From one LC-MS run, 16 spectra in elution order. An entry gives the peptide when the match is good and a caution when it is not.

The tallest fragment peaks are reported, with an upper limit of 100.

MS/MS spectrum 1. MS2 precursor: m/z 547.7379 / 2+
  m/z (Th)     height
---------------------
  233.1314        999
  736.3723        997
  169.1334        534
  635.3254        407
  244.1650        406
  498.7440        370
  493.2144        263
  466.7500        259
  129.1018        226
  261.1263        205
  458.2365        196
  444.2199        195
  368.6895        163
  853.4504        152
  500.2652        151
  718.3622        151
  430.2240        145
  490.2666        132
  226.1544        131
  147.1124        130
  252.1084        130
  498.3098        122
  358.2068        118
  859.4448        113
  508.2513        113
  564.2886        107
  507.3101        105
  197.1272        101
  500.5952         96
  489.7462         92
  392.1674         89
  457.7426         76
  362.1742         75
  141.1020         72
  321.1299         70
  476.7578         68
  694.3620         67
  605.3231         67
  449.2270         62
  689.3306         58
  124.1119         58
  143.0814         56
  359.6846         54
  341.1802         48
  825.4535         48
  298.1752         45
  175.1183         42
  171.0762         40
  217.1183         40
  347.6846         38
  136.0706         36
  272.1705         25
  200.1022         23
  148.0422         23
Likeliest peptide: unidentified

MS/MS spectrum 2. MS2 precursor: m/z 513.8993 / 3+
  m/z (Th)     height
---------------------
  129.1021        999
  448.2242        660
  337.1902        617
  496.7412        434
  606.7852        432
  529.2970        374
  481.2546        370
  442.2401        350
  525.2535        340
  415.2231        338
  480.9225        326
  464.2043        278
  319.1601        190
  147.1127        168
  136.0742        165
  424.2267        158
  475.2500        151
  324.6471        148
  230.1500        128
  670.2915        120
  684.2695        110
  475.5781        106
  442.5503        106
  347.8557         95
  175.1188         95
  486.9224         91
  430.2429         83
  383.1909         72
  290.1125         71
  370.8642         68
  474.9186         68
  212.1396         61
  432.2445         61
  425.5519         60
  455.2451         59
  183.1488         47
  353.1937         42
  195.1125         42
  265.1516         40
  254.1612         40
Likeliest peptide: TKYGS[+79.9663]QEHPIGDK
Match probability: 85%
Runners-up: n/a
Chemical formula: C63H99N18O25P
Taxon: Homo sapiens
Residues the ladder does not order: T1-K2, Y3-H8, G11-D12
Peak identities:
129.1021	y(1)-H2O
136.0742	Y immonium
147.1127	y(1)
212.1396	b(2)-H2O
230.1500	b(2)
265.1516	y(5)++
319.1601	y(3)
383.1909	internal-PIGD
432.2445	y(4)
496.7412	y(9)-H3PO4++
525.2535	y(10)-H3PO4++
529.2970	y(5)
606.7852	y(11)-H3PO4++

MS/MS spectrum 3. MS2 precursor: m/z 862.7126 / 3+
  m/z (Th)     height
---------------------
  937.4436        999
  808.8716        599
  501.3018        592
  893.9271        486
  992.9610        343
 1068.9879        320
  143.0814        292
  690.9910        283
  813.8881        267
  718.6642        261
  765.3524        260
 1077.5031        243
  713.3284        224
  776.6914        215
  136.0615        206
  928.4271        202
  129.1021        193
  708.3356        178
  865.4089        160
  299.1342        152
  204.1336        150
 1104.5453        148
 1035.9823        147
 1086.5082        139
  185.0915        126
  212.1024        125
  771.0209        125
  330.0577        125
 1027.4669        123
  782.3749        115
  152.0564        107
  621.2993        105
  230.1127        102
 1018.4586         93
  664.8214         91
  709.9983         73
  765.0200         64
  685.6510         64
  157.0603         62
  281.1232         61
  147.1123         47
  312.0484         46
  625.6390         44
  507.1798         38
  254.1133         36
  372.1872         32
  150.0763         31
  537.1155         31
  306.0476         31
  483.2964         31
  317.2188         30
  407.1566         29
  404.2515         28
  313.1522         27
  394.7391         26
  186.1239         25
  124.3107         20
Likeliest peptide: AASSTS[+79.9663]QSGLSNSSHNC[+57.0215]SNKPSIGK
Match probability: 85%
Runners-up: AASSTSQS[+79.9663]GLSNSSHNC[+57.0215]SNKPSIGK 5%
Chemical formula: C98H165N34O44PS
Taxon: Homo sapiens
Residues the ladder does not order: S4-Q7, N16-K20
Peak identities, assuming the first:
129.1021	y(1)-H2O
143.0814	b(2)
147.1123	y(1)
185.0915	internal-PS
186.1239	y(2)-H2O
204.1336	y(2)
212.1024	b(3)-H2O
230.1127	b(3)
299.1342	b(4)-H2O
317.2188	y(3)
372.1872	internal-GLSN
404.2515	y(4)
483.2964	y(5)-H2O
501.3018	y(5)
621.2993	y(11)++
664.8214	y(12)++
708.3356	y(13)++
765.3524	y(14)++
808.8716	y(15)++
865.4089	y(16)++
893.9271	y(17)++
928.4271	y(18)-H2O++
937.4436	y(18)++
992.9610	y(19)-NH3++
1035.9823	y(20)-H3PO4++
1086.5082	y(21)-H3PO4++
1104.5453	y(10)

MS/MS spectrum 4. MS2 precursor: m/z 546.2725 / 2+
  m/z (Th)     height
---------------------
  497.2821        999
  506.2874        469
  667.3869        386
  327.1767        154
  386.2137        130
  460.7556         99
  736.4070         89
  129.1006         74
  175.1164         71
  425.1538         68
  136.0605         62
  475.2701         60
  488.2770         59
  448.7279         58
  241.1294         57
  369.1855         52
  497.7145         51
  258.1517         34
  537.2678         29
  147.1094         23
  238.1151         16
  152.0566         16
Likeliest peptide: TRS[+79.9663]PALPGGR
Match probability: 90%
Runners-up: n/a
Chemical formula: C42H75N16O16P
Taxon: Homo sapiens
Residues the ladder does not order: T1-S3, P4-L6, P7-G9
Peak identities:
175.1164	y(1)
241.1294	b(2)-NH3
327.1767	b(3)-H3PO4
369.1855	y(4)-NH3
386.2137	y(4)
425.1538	b(3)
497.2821	precursor-H3PO4++
537.2678	precursor-H2O++
667.3869	y(7)
736.4070	y(8)-H3PO4

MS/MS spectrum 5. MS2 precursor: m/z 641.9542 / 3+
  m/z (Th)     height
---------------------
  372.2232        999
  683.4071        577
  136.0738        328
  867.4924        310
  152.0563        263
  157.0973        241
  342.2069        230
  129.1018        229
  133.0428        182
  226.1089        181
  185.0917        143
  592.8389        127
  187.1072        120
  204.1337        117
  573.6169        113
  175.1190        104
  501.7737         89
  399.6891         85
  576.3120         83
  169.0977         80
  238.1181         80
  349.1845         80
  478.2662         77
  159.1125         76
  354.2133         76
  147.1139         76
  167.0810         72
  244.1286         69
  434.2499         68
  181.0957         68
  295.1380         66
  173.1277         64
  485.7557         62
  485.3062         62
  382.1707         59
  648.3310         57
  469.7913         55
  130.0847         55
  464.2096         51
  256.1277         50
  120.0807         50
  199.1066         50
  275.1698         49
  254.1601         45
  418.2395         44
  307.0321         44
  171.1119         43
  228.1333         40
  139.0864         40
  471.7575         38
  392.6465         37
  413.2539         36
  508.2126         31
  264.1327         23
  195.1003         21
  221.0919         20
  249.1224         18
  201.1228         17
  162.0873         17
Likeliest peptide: VSSSS[+79.9663]PQSGC[+57.0215]PSPTIPAGK
Match probability: 50%
Runners-up: VSSSSPQS[+79.9663]GC[+57.0215]PSPTIPAGK 20%; VSS[+79.9663]SSPQSGC[+57.0215]PSPTIPAGK 10%; VSSS[+79.9663]SPQSGC[+57.0215]PSPTIPAGK 10%
Taxon: Homo sapiens
Peak identities, assuming the first:
129.1018	y(1)-H2O
130.0847	y(1)-NH3
133.0428	C(cam) immonium
147.1139	y(1)
157.0973	internal-PS-CO
159.1125	a(2)
167.0810	internal-PS-H2O
169.0977	b(2)-H2O
171.1119	internal-PT-CO
181.0957	internal-PT-H2O
185.0917	internal-PS
187.1072	b(2)
199.1066	internal-PT
204.1337	y(2)
256.1277	b(3)-H2O
275.1698	y(3)
342.2069	y(7)++
354.2133	y(4)-H2O
372.2232	y(4)
434.2499	y(9)++
485.3062	y(5)
683.4071	y(7)
867.4924	y(9)

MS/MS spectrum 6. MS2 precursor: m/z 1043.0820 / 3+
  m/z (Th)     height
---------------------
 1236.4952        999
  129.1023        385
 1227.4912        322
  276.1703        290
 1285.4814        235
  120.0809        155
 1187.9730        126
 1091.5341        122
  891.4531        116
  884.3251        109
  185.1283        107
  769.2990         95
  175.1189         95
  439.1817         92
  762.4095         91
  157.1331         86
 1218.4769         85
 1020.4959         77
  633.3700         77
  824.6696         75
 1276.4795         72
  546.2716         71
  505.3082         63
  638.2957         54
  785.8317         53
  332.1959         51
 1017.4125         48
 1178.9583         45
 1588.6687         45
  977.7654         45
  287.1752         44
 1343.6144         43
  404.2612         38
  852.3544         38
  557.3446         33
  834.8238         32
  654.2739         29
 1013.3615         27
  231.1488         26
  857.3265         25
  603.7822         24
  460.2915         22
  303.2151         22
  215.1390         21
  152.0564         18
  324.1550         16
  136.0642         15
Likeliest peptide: ALFKPPEDSQDDES[+79.9663]DS[+79.9663]DAEEEQTTKR
Match probability: 90%
Runners-up: ALFKPPEDS[+79.9663]QDDESDS[+79.9663]DAEEEQTTKR 10%
Chemical formula: C121H189N33O60P2
Taxon: Homo sapiens
Residues the ladder does not order: A1-L2, P6-D12, E13-S16
Peak identities, assuming the first:
120.0809	F immonium
157.1331	a(2)
175.1189	y(1)
185.1283	b(2)
303.2151	y(2)
324.1550	internal-PPE
332.1959	b(3)
404.2612	y(3)
439.1817	internal-PPED
460.2915	b(4)
505.3082	y(4)
546.2716	y(9)++
557.3446	b(5)
603.7822	y(10)++
633.3700	y(5)
638.2957	y(11)-H3PO4++
654.2739	internal-PPEDSQ
762.4095	y(6)
891.4531	y(7)
1020.4959	y(8)
1091.5341	y(9)
1285.4814	y(22)-H3PO4++
1343.6144	b(12)

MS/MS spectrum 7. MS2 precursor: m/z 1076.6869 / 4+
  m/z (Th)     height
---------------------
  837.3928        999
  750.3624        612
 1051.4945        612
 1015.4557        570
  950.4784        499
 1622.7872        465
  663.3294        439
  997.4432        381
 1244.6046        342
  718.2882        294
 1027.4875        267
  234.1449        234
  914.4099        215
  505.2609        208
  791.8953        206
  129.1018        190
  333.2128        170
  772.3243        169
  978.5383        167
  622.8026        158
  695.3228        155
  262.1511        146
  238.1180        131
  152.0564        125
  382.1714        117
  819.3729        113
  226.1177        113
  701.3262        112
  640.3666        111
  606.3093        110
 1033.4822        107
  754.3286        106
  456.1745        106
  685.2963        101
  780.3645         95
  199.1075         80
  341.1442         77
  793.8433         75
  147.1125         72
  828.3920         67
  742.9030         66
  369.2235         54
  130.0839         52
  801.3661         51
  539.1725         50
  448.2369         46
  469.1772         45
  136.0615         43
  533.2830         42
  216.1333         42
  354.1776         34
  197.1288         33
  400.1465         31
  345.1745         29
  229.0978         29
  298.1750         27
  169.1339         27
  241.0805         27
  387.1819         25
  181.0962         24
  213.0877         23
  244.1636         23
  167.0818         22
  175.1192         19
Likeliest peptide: no reliable match

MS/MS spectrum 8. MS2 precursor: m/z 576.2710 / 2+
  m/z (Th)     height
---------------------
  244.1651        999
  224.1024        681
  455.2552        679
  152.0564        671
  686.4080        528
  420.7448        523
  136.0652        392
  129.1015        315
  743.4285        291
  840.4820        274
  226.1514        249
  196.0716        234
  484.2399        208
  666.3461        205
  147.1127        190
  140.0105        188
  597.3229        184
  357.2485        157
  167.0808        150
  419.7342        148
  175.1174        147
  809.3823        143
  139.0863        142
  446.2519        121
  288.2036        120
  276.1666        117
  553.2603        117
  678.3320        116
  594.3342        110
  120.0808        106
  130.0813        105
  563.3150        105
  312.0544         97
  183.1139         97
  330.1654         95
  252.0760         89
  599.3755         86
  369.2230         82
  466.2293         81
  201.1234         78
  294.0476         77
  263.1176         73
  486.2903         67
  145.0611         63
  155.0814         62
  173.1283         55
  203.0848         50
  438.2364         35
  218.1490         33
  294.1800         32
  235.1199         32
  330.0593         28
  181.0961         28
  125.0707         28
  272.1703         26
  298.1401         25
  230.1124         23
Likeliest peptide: GSS[+79.9663]PGSLEIPK
Match probability: 99%
Runners-up: n/a
Chemical formula: C46H79N12O20P
Taxon: Homo sapiens
Residues the ladder does not order: G1-S2
Peak identities:
129.1015	y(1)-H2O
145.0611	b(2)
147.1127	y(1)
244.1651	y(2)
294.0476	b(3)-H2O
330.1654	internal-SLE
357.2485	y(3)
420.7448	y(8)++
455.2552	y(9)-H3PO4++
484.2399	internal-PGSLE
486.2903	y(4)
597.3229	internal-PGSLEI
599.3755	y(5)
686.4080	y(6)
743.4285	y(7)
840.4820	y(8)

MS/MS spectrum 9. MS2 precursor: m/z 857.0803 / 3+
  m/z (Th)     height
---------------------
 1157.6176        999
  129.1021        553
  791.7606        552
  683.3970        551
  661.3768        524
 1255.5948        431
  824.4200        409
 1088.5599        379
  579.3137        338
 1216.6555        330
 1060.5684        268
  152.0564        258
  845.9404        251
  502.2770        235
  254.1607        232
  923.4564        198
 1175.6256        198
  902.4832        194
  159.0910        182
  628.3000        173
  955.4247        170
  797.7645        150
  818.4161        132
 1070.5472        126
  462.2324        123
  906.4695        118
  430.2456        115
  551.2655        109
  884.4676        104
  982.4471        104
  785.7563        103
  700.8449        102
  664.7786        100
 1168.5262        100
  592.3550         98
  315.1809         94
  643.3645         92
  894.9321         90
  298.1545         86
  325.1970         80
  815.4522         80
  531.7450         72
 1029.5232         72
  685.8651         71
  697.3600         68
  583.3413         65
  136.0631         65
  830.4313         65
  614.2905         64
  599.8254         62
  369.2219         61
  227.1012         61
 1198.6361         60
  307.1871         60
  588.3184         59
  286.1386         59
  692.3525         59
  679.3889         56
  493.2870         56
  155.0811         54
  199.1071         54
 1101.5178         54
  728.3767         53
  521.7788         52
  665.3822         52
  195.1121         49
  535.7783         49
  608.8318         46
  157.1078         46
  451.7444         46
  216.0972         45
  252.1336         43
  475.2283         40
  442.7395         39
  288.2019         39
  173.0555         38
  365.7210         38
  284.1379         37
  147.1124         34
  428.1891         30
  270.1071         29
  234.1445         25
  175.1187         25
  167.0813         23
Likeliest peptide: RPAPAVS[+79.9663]PGSWKPGPPGS[+79.9663]PRPWK
Match probability: 85%
Runners-up: RPAPAVSPGS[+79.9663]WKPGPPGS[+79.9663]PRPWK 15%
Chemical formula: C112H171N33O33P2
Taxon: Homo sapiens
Residues the ladder does not order: R1-P2, P4-A5, S7-W11, P13-G14, P15-S18, P19-R20, P21-W22
Peak identities, assuming the first:
129.1021	y(1)-H2O
147.1124	y(1)
155.0811	internal-PG
159.0910	W immonium
195.1121	internal-PP
252.1336	internal-PGP
254.1607	b(2)
284.1379	internal-PW
307.1871	b(3)-H2O
315.1809	y(2)-H2O
325.1970	b(3)
428.1891	internal-PGSW
430.2456	y(3)
451.7444	b(10)-H3PO4++
493.2870	b(5)
502.2770	y(9)-H3PO4++
551.2655	y(9)++
579.3137	y(11)-H3PO4++
592.3550	b(6)
608.8318	b(12)-H3PO4++
628.3000	y(11)++
643.3645	y(12)-H3PO4++
661.3768	b(7)-H3PO4
683.3970	y(5)
685.8651	b(14)-H3PO4++
692.3525	y(12)++
815.4522	b(9)-H3PO4
824.4200	precursor-H3PO4+++
894.9321	b(18)-H3PO4++
902.4832	b(10)-H3PO4
982.4471	b(10)-H2O
1060.5684	y(10)-H3PO4
1088.5599	b(11)-H3PO4
1101.5178	y(9)
1157.6176	y(11)-H3PO4
1168.5262	b(11)-H2O
1216.6555	b(12)-H3PO4
1255.5948	y(11)

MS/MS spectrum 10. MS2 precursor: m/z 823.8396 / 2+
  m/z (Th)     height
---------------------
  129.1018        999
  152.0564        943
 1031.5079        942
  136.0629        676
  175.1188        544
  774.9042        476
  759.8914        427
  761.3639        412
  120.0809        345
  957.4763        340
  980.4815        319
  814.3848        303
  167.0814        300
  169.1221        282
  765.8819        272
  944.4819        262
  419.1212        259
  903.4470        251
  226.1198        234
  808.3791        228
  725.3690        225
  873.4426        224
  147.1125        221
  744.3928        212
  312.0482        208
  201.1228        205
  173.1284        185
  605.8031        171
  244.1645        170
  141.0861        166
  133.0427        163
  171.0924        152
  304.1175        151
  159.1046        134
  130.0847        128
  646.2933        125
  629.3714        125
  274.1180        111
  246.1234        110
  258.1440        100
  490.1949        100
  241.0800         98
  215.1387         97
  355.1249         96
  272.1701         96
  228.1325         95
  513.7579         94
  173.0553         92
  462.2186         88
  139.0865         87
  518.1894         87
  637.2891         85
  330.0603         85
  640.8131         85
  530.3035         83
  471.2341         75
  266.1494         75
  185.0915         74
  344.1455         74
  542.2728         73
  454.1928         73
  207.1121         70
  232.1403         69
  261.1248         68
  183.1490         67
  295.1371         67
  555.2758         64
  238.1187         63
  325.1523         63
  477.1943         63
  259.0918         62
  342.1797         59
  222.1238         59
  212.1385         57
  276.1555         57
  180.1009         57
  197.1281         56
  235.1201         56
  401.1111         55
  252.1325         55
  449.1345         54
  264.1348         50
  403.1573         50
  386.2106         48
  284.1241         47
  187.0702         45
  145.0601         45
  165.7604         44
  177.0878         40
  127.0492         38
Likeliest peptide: S[+79.9663]M[+15.9949]SDVSAEDVQNLR
Match probability: 80%
Runners-up: SM[+15.9949]S[+79.9663]DVSAEDVQNLR 20%
Taxon: Homo sapiens
Peak identities, assuming the first:
175.1188	y(1)
419.1212	b(4)-H3PO4
518.1894	b(5)-H3PO4
530.3035	y(4)
629.3714	y(5)
744.3928	y(6)
873.4426	y(7)
944.4819	y(8)
1031.5079	y(9)

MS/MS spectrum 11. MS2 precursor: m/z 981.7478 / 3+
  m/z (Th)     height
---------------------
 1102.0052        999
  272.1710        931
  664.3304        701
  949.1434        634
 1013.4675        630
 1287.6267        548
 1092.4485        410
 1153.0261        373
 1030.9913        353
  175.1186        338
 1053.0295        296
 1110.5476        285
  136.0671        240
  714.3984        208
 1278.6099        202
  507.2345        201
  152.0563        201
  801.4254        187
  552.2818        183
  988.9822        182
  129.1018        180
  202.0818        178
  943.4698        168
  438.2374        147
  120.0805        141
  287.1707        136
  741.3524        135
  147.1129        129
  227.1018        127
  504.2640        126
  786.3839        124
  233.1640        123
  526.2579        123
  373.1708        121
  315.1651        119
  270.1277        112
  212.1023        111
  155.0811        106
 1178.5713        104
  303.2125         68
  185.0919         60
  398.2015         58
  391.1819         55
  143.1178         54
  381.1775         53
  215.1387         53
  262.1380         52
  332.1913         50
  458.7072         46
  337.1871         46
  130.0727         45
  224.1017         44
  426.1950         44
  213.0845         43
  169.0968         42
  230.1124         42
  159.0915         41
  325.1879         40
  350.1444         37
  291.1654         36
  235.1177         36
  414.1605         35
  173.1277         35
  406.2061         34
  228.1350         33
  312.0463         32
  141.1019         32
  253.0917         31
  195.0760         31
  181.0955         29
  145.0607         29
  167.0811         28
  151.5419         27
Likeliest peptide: KGFNGC[+57.0215]DSPEPDGEDS[+79.9663]LEQSPLLEDK
Match probability: 75%
Runners-up: KGFNGC[+57.0215]DSPEPDGEDSLEQS[+79.9663]PLLEDK 10%; KGFNGC[+57.0215]DS[+79.9663]PEPDGEDSLEQSPLLEDK 5%
Taxon: Homo sapiens
Peak identities, assuming the first:
120.0805	F immonium
129.1018	y(1)-H2O
147.1129	y(1)
169.0968	b(2)-NH3
262.1380	y(2)
373.1708	y(3)-H2O
391.1819	y(3)
504.2640	b(5)
714.3984	y(6)
801.4254	y(7)
1092.4485	b(10)

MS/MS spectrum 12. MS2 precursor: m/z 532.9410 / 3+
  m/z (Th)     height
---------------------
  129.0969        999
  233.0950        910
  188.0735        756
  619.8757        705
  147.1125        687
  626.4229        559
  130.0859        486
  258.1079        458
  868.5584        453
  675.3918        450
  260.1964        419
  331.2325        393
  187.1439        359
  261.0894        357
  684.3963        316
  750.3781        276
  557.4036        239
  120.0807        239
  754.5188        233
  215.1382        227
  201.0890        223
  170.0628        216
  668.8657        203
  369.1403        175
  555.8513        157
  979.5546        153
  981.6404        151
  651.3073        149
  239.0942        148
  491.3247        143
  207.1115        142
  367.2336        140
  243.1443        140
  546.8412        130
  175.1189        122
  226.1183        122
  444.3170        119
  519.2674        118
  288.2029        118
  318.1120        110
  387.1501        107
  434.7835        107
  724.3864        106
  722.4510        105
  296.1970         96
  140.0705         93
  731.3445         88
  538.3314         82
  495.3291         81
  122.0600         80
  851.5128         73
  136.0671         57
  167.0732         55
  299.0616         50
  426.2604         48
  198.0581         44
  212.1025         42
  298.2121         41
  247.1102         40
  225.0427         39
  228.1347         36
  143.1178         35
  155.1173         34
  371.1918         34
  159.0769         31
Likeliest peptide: MEGAEINKS[+79.9663]LLALK
Match probability: 99%
Runners-up: n/a
Chemical formula: C66H118N17O24PS
Taxon: Homo sapiens
Residues the ladder does not order: M1-E2, A4-S9
Peak identities:
130.0859	y(1)-NH3
147.1125	y(1)
228.1347	internal-IN
233.0950	a(2)
243.1443	internal-NK
258.1079	internal-EGA
260.1964	y(2)
261.0894	b(2)
298.2121	internal-LLA
318.1120	b(3)
331.2325	y(3)
371.1918	internal-GAEI
387.1501	internal-EGAE
434.7835	y(8)-H3PO4++
444.3170	y(4)
491.3247	y(9)-H3PO4++
555.8513	y(10)-H3PO4++
557.4036	y(5)
619.8757	y(12)-H3PO4++
626.4229	y(6)-H3PO4
668.8657	y(12)++
684.3963	y(13)-H3PO4++
754.5188	y(7)-H3PO4
868.5584	y(8)-H3PO4
981.6404	y(9)-H3PO4

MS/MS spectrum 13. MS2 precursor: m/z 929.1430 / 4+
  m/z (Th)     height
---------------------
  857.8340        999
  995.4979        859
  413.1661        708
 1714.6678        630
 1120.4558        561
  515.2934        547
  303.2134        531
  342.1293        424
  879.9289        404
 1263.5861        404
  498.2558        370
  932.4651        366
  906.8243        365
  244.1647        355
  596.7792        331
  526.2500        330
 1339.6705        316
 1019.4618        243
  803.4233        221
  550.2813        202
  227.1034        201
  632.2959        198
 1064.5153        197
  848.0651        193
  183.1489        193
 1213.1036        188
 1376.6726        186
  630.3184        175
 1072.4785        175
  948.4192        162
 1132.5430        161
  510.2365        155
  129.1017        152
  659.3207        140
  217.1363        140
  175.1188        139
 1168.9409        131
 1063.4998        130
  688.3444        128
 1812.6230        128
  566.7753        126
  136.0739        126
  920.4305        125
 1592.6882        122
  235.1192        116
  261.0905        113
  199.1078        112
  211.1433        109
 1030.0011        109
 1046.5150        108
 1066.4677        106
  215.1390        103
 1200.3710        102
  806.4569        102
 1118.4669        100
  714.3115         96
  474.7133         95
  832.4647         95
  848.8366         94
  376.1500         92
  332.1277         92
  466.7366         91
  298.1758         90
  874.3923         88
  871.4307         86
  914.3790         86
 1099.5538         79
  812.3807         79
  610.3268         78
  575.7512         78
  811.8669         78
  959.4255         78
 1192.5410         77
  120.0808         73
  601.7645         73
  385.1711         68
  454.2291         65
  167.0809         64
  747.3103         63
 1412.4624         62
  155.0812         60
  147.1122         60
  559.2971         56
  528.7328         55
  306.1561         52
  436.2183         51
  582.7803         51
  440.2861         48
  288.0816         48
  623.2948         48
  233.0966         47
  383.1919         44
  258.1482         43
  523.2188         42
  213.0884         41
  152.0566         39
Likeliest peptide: unidentified

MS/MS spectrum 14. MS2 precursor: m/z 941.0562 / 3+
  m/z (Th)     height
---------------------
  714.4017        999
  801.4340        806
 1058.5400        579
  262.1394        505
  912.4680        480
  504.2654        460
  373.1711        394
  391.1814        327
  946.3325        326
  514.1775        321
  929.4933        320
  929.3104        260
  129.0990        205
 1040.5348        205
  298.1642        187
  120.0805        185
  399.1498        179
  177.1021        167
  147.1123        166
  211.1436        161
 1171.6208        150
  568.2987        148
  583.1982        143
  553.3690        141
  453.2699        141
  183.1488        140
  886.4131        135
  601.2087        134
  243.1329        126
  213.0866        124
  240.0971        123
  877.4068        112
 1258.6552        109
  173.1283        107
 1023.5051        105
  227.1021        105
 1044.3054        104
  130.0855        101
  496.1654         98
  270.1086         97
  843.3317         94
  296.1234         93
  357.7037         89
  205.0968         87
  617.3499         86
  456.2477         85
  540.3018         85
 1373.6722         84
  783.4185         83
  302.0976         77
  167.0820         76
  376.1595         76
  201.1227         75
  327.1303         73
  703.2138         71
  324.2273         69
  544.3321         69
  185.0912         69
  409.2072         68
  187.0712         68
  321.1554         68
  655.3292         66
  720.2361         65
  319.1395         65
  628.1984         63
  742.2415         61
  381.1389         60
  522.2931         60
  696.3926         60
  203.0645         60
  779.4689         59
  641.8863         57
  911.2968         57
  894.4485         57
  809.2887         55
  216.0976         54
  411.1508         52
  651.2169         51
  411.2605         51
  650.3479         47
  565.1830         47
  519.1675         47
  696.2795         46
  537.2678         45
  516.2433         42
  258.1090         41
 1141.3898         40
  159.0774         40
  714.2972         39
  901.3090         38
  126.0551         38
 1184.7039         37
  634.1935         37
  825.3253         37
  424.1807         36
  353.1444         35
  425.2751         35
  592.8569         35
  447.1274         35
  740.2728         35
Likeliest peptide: none found

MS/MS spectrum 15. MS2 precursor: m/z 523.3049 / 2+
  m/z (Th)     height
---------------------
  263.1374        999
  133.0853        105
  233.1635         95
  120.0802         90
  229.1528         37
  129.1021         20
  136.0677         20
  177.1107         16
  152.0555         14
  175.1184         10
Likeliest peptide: no confident match

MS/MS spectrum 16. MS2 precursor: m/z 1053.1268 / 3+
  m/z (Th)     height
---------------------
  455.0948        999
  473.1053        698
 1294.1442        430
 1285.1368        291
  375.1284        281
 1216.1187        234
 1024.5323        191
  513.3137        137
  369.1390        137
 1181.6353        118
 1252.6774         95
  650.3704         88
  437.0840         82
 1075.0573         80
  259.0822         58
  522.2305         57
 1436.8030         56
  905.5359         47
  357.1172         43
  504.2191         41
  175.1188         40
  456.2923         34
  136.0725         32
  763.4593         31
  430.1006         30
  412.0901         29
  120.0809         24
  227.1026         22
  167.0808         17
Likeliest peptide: no confident match

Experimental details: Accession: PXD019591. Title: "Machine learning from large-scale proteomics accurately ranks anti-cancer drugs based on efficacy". The specimen is from Homo sapiens. Experimental condition: material: cancer cell line. Digestion: trypsin. The data come from Q Exactive Plus.